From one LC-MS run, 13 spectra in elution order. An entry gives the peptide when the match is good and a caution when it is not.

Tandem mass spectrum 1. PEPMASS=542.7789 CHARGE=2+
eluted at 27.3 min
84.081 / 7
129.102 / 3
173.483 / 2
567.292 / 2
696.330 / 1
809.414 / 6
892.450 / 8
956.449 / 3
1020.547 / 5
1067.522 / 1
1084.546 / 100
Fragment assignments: 84.081 (immonium K-NH3) | 567.292 (y(5)) | 696.330 (y(6)) | 809.414 (y(7)) | 892.450 (y(8)-CH4SO) | 956.449 (y(8)) | 1084.546 (precursor)
Assignment: KM[Oxidation]LERSFSA
How sure: fairly high, 90%
Modifications: oxidation on M2
Share of listed intensity explained: 91%
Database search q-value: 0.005

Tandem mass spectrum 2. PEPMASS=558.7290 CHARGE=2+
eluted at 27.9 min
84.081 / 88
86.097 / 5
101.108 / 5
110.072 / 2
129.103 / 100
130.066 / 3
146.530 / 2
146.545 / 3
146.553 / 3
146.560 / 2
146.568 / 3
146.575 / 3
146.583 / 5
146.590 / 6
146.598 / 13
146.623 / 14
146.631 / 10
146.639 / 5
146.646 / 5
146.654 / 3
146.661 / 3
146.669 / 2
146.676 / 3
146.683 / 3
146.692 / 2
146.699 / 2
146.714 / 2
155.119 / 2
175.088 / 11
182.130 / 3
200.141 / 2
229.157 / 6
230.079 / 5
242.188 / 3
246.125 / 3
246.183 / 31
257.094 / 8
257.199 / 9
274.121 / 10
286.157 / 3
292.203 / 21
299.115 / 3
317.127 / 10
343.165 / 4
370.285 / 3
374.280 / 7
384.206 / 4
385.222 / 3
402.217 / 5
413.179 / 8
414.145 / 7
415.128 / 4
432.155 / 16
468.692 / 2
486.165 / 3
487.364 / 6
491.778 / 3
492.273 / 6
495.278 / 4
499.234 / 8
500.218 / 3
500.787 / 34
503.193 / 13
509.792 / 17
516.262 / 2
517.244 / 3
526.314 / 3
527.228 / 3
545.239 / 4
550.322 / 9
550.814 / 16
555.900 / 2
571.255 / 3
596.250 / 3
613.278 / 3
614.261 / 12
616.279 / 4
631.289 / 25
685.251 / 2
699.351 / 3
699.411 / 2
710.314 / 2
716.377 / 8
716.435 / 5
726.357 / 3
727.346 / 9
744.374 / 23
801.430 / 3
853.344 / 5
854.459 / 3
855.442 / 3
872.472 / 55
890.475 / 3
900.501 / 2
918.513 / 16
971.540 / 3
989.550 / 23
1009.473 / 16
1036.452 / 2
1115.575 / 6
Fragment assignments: nothing assigned
Assignment: not identified

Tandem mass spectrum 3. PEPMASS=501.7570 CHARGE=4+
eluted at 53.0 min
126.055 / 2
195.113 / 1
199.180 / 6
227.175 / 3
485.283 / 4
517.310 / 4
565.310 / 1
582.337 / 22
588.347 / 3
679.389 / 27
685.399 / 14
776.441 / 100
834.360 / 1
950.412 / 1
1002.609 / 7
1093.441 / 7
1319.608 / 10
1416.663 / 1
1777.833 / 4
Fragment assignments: nothing assigned
Assignment: no reliable match

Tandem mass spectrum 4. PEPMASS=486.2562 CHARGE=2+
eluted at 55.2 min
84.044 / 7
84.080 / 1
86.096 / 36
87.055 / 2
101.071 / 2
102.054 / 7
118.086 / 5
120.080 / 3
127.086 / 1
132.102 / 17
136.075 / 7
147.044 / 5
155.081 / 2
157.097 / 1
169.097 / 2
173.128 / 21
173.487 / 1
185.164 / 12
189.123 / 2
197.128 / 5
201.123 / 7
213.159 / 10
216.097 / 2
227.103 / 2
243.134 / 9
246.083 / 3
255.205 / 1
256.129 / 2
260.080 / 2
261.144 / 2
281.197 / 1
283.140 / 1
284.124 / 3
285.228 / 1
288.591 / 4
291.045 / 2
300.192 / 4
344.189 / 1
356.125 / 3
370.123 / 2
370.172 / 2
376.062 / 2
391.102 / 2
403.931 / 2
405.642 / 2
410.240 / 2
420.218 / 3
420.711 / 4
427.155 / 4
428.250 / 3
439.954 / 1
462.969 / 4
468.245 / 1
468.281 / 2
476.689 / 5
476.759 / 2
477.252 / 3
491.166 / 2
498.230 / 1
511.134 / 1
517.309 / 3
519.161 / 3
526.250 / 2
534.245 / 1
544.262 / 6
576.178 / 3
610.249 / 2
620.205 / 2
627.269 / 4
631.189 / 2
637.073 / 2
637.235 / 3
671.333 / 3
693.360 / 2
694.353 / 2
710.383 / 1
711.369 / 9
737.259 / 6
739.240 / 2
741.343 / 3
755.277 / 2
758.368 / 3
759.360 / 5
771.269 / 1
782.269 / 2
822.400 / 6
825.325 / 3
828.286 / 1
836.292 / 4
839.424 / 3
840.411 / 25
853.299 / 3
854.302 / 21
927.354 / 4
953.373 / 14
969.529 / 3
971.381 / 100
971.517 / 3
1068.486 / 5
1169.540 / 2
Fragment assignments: 84.044 (immonium E-H2O) | 86.096 (immonium L/I) | 101.071 (immonium Q) | 102.054 (immonium E) | 132.102 (y(1)) | 185.164 (a(2)) | 213.159 (b(2)) | 243.134 (y(2)-H2O) | 261.144 (y(2)) | 283.140 (internal QGP) | 284.124 (internal GPE) | 300.192 (b(3)) | 370.172 (internal SQGP) | 410.240 (b(4)-H2O) | 428.250 (b(4)) | 468.245 (b(5)-NH3) | 477.252 (precursor-H2O²⁺) | 526.250 (y(5)-H2O) | 544.262 (y(5)) | 693.360 (b(7)-H2O) | 711.369 (b(7)) | 741.343 (y(7)-H2O) | 759.360 (y(7)) | 822.400 (b(8)-H2O) | 840.411 (b(8))
Assignment: VLSQGPEEI
How sure: fairly high, 90%
Modifications: none
Share of listed intensity explained: 34%
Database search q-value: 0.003

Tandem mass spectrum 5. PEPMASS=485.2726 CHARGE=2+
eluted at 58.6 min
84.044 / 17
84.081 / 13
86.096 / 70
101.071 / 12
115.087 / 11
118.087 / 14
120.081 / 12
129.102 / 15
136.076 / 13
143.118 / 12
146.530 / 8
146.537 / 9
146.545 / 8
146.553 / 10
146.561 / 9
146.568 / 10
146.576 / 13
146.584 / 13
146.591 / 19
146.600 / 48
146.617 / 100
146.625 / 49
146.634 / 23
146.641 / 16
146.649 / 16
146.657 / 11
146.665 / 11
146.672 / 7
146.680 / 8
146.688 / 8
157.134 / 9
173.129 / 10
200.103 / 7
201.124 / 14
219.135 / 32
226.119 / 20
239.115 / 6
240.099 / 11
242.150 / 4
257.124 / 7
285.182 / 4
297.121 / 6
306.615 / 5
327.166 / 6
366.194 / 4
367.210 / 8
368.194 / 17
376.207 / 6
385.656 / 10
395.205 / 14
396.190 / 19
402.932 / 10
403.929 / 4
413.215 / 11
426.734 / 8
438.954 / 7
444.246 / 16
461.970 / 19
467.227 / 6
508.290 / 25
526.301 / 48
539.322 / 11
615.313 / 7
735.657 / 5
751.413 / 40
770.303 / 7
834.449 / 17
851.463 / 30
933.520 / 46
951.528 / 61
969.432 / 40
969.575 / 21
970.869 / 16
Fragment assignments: 84.044 (immonium Q-NH3) | 86.096 (immonium L/I) | 101.071 (a(1)) | 118.087 (y(1)) | 201.124 (y(2)-H2O) | 219.135 (y(2)) | 239.115 (b(2)-H2O) | 240.099 (b(2)-NH3) | 257.124 (b(2)) | 297.121 (b(3)-NH3) | 327.166 (internal PQT) | 395.205 (b(4)-H2O) | 396.190 (b(4)-NH3) | 413.215 (b(4)) | 444.246 (y(4)) | 508.290 (b(5)-H2O) | 526.301 (b(5)) | 539.322 (y(5)-H2O) | 751.413 (b(7)) | 834.449 (b(8)-H2O)
Assignment: QQGVLPQTV
How sure: fairly high, 95%
Modifications: none
Share of listed intensity explained: 31%
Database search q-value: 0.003

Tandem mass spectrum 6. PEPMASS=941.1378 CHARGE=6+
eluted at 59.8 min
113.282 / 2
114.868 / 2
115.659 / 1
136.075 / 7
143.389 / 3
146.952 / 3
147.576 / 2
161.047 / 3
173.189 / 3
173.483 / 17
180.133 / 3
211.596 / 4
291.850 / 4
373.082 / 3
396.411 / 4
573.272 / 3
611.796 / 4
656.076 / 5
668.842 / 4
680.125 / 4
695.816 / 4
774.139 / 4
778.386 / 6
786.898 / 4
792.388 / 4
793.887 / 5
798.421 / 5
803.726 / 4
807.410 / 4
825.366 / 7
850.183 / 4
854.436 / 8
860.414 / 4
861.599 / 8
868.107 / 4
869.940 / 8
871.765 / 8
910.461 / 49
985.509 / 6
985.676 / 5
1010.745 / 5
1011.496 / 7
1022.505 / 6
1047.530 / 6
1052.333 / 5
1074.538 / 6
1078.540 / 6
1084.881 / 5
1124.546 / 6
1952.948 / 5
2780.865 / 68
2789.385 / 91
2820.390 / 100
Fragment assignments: nothing assigned
Assignment: no peptide assigned

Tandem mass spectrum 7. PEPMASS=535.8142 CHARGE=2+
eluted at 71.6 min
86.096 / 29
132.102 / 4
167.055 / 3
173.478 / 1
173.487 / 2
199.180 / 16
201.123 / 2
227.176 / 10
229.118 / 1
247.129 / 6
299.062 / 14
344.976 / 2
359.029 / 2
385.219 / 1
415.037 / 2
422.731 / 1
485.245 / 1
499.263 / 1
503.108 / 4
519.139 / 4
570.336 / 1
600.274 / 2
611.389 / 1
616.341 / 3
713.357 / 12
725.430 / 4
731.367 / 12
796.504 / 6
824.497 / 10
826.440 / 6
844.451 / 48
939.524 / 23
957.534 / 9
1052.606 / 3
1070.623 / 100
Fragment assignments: 86.096 (immonium L/I) | 132.102 (y(1)) | 199.180 (a(2)) | 227.176 (b(2)) | 229.118 (y(2)-H2O) | 247.129 (y(2)) | 385.219 (internal LDR) | 422.731 (y(7)²⁺) | 485.245 (internal DRNV) | 499.263 (internal LDRN) | 611.389 (b(5)) | 616.341 (y(5)) | 713.357 (y(6)-H2O) | 725.430 (b(6)) | 731.367 (y(6)) | 796.504 (a(7)) | 824.497 (b(7)) | 826.440 (y(7)-H2O) | 844.451 (y(7)) | 939.524 (b(8)) | 957.534 (y(8)) | 1070.623 (precursor)
Assignment: LLLDRNVDL
How sure: fairly high, 85%
Alternatives: LLLDRVNDL, very low, 10%
Modifications: none
Share of listed intensity explained: 88%
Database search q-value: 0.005

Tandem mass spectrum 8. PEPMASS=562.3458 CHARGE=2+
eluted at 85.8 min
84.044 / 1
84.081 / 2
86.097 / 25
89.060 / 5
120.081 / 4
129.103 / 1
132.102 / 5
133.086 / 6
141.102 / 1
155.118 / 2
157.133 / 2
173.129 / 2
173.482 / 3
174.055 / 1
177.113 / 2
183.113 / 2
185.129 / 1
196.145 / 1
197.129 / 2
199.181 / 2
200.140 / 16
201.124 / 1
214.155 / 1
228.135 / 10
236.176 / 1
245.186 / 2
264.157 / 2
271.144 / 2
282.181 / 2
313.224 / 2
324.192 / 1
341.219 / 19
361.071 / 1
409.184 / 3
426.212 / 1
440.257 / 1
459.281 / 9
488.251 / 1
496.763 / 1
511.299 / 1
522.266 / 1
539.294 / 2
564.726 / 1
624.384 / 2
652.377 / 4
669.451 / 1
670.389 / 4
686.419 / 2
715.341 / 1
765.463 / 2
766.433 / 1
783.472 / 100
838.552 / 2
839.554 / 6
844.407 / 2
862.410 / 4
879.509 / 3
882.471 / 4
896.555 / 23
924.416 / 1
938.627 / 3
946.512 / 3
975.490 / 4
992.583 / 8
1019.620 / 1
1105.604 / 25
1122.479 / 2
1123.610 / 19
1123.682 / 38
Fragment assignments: 86.097 (immonium L/I) | 132.102 (y(1)) | 200.140 (a(2)) | 228.135 (b(2)) | 245.186 (y(2)) | 313.224 (a(3)) | 324.192 (b(3)-NH3) | 341.219 (b(3)) | 426.212 (internal PGRD) | 440.257 (b(8)²⁺) | 539.294 (internal PGRDL) | 652.377 (internal PGRDLL) | 686.419 (y(6)) | 765.463 (y(7)-H2O) | 783.472 (y(7)) | 879.509 (b(8)) | 896.555 (y(8)) | 992.583 (b(9)) | 1123.682 (precursor)
Assignment: NLLPGRDLLL
How sure: fairly high, 95%
Modifications: none
Share of listed intensity explained: 63%
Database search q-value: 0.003

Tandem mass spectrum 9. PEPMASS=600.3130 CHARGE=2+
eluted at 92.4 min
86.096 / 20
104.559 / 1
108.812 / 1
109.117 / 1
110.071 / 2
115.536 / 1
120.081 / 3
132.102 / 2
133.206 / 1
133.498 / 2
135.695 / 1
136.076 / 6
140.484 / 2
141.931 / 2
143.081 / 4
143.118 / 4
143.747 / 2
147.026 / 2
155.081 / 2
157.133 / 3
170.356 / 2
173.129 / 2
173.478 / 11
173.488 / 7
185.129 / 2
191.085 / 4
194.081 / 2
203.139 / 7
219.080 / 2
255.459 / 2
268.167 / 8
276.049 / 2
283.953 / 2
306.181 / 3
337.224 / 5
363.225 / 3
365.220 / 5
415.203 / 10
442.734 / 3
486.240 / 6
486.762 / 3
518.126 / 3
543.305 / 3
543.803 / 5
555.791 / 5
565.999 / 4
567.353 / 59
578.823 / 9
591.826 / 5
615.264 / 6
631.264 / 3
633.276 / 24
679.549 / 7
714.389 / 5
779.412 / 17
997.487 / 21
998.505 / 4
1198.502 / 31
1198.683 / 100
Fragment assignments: 86.096 (immonium L/I) | 185.129 (y(2)-H2O) | 191.085 (a(2)) | 203.139 (y(2)) | 219.080 (b(2)) | 268.167 (internal PGL) | 365.220 (internal PPGL) | 415.203 (internal PGLM[Oxidation]) | 486.240 (b(5)) | 567.353 (y(6)) | 615.264 (b(6)-H2O) | 633.276 (b(6)) | 714.389 (y(7)) | 997.487 (b(10))
Assignment: SMPGLM[Oxidation]PPGLLA
How sure: fairly high, 90%
Modifications: oxidation on M6
Share of listed intensity explained: 38%
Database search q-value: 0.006

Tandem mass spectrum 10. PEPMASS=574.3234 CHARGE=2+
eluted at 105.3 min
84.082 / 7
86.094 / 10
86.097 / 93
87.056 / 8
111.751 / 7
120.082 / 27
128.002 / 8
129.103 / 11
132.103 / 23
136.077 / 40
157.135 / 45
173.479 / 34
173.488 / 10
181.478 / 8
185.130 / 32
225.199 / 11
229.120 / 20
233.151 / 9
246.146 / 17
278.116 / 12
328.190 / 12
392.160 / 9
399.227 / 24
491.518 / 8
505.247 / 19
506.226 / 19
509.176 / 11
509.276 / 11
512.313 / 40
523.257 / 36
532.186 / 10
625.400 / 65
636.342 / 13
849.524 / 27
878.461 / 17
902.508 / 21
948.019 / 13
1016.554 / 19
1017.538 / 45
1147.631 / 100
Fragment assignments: 86.097 (immonium L/I) | 87.056 (immonium N) | 132.103 (y(1)) | 136.077 (immonium Y) | 157.135 (a(2)) | 185.130 (b(2)) | 229.120 (y(2)-NH3) | 246.146 (y(2)) | 278.116 (internal YN) | 328.190 (internal IVD) | 392.160 (internal GGYN) | 399.227 (b(4)) | 506.226 (y(5)-NH3) | 512.313 (b(5)) | 523.257 (y(5)) | 625.400 (b(6)) | 636.342 (y(6)) | 902.508 (b(9)) | 1016.554 (b(10))
Assignment: AIVDLIGGYNI
How sure: fairly high, 95%
Modifications: none
Share of listed intensity explained: 58%
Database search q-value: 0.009

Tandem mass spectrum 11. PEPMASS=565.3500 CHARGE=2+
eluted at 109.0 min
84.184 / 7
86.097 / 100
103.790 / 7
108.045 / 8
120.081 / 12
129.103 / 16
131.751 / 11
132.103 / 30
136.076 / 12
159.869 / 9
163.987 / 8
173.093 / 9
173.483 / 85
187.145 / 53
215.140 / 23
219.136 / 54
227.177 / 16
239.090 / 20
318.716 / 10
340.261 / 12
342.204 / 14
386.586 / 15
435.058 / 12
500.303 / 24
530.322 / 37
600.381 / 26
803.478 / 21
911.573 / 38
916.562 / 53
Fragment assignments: 86.097 (immonium L/I) | 132.103 (y(1)) | 187.145 (internal TI-CO) | 215.140 (internal TI) | 219.136 (y(2)) | 227.177 (b(2)) | 340.261 (b(3)) | 530.322 (y(5)) | 600.381 (b(5)) | 911.573 (b(8))
Assignment: ILILM[Oxidation]PTISL
How sure: fairly high, 90%
Modifications: oxidation on M5
Share of listed intensity explained: 52%
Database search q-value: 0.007

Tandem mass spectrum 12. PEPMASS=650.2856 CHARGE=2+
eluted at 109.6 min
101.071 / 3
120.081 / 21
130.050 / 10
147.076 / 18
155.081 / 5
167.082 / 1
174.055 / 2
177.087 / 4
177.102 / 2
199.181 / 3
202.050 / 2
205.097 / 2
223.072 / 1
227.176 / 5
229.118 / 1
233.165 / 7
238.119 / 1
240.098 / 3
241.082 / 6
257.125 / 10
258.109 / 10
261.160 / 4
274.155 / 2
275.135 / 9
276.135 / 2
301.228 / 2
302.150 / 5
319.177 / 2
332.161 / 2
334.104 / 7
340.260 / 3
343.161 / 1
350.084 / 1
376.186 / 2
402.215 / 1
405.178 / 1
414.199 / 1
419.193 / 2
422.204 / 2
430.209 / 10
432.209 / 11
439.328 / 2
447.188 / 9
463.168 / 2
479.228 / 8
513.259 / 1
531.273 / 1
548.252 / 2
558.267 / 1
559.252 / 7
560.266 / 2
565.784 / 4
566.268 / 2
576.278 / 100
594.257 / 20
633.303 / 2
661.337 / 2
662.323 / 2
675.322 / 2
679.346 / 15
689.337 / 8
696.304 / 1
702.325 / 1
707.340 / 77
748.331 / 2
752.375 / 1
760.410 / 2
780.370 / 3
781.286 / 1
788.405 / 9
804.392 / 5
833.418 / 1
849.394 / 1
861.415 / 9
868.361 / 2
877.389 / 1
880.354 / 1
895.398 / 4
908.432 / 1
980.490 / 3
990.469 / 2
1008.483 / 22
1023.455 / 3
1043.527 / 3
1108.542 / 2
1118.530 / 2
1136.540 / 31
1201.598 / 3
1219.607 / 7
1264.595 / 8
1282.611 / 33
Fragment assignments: nothing assigned
Assignment: unassigned

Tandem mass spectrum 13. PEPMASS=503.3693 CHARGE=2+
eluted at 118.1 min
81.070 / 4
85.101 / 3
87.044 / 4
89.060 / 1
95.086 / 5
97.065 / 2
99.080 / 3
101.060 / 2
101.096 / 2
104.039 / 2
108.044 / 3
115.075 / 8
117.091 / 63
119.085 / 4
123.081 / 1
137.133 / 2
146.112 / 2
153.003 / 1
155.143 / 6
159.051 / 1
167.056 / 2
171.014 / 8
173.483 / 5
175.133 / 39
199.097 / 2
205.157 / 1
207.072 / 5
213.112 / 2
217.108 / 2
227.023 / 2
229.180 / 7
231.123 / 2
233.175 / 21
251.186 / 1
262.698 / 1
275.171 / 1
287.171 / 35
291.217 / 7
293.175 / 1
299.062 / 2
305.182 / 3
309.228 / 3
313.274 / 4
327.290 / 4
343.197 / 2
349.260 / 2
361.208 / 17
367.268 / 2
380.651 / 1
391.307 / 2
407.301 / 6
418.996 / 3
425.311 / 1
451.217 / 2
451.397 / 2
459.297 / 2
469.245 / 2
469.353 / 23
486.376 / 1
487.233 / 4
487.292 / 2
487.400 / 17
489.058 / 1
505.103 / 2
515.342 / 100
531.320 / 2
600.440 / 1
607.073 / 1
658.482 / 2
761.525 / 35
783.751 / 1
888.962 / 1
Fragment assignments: nothing assigned
Assignment: unknown

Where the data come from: Organism(s): Homo sapiens. Conditions of this sample: run type: fraction series; strain: SK-N-MC expressing HLA-A*02:01; material: cells; health: Ewing sarcoma; treatment: untreated; extract: HLA class I peptides (bb7.2 immunoprecipitation); fraction: 5. Enzyme: none (no digestion step). Which instrument? Orbitrap Fusion.